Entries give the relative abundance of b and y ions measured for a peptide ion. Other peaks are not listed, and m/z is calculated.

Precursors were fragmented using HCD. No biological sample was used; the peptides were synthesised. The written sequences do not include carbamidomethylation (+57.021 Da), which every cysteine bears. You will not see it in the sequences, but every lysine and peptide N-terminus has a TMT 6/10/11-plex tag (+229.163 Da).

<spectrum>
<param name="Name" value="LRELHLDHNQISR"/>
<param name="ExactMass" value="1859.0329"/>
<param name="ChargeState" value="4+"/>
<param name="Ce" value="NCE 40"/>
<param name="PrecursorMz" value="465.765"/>
<mz>175.119 250.181 262.151 314.703 343.254 369.556 371.245 375.235 415.242 439.774 453.256 496.316 503.294 553.830 617.337 622.359 741.482 878.541 1106.652</mz>
<I>0.94 0.07 0.45 0.10 0.05 0.11 0.14 0.28 0.10 0.59 0.16 0.14 0.28 1.00 0.34 0.12 0.06 0.08 0.05</I>
<label>"y_1" "b_2(2+)" "y_2" "b_3(2+)" "b_1" "b_7(3+)" "b_4(2+)" "y_3" "b_8(3+)" "b_5(2+)" "b_9(3+)" "b_6(2+)" "y_4" "b_7(2+)" "y_5" "b_8(2+)" "b_4" "b_5" "b_7"</label>
</spectrum>

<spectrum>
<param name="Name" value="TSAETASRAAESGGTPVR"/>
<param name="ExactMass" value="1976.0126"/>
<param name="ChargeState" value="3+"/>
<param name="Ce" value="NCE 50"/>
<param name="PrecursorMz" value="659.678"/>
<mz>175.119 274.187 331.218 337.185 371.240 418.250 472.288 489.287 517.277 529.309 552.796 586.331 588.315 594.310 618.330 652.836 673.363 680.352 719.377 724.863 753.373 790.414 802.405 873.442 877.446 944.480</mz>
<I>1.00 0.03 0.18 0.03 0.20 0.27 0.03 0.39 0.05 0.03 0.02 0.11 0.04 0.02 0.64 0.07 0.26 0.02 0.27 0.06 0.06 0.22 0.10 0.12 0.08 0.18</I>
<label>"y_1" "y_2" "b_1" "y_7(2+)" "y_3" "b_2" "y_4" "b_3" "b_8(2+)" "y_5" "b_9(2+)" "y_6" "b_10(2+)" "y_12(2+)" "b_4" "b_11(2+)" "y_7" "y_14(2+)" "b_5" "b_13(2+)" "b_14(2+)" "b_6" "y_8" "y_9" "b_7" "y_10"</label>
</spectrum>

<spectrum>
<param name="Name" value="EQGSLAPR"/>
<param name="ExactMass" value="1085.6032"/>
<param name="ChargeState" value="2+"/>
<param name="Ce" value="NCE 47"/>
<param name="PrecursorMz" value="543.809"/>
<mz>175.119 272.172 343.209 359.213 456.293 487.271 544.293 600.346 631.325 728.405 744.409 815.446</mz>
<I>0.45 0.36 0.12 0.27 0.04 0.16 0.47 0.12 1.00 0.20 0.42 0.14</I>
<label>"y_1" "y_2" "y_3" "b_1" "y_4" "b_2" "b_3" "y_6" "b_4" "y_7" "b_5" "b_6"</label>
</spectrum>

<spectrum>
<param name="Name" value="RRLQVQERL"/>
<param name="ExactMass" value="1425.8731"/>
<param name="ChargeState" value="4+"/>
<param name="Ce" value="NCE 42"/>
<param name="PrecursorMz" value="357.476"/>
<mz>132.102 181.462 193.639 219.157 261.843 271.690 288.203 294.866 328.232 337.552 380.566 386.271 392.261 417.246 441.795 505.825 545.304 570.346 644.373 655.456 772.431</mz>
<I>0.06 0.18 0.10 0.03 0.13 0.13 0.29 0.01 1.00 0.04 0.03 0.14 0.16 0.25 0.16 0.04 0.22 0.04 0.06 0.02 0.04</I>
<label>"y_1" "b_2(3+)" "b_1(2+)" "b_3(3+)" "b_4(3+)" "b_2(2+)" "y_2" "b_5(3+)" "b_3(2+)" "b_6(3+)" "b_7(3+)" "b_1" "b_4(2+)" "y_3" "b_5(2+)" "b_6(2+)" "y_4" "b_7(2+)" "y_5" "b_3" "y_6"</label>
</spectrum>

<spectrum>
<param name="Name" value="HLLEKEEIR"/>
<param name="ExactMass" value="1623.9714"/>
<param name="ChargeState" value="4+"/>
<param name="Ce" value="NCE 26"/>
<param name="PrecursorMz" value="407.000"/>
<mz>175.119 184.118 240.660 288.203 297.202 360.571 361.724 367.229 382.562 403.585 417.246 420.257 446.599 452.277 480.313 516.798 540.352 546.288 573.340 593.397 604.874 629.882 669.395</mz>
<I>0.08 0.11 0.11 0.22 0.07 0.10 0.08 0.74 0.02 0.06 0.05 0.02 0.06 0.32 0.43 1.00 0.02 0.08 0.54 0.03 0.01 0.06 0.01</I>
<label>"y_1" "b_1(2+)" "b_2(2+)" "y_2" "b_3(2+)" "b_5(3+)" "b_4(2+)" "b_1" "y_7(3+)" "b_6(3+)" "y_3" "y_8(3+)" "b_7(3+)" "y_5(2+)" "b_2" "y_6(2+)" "b_5(2+)" "y_4" "y_7(2+)" "b_3" "b_6(2+)" "y_8(2+)" "b_7(2+)"</label>
</spectrum>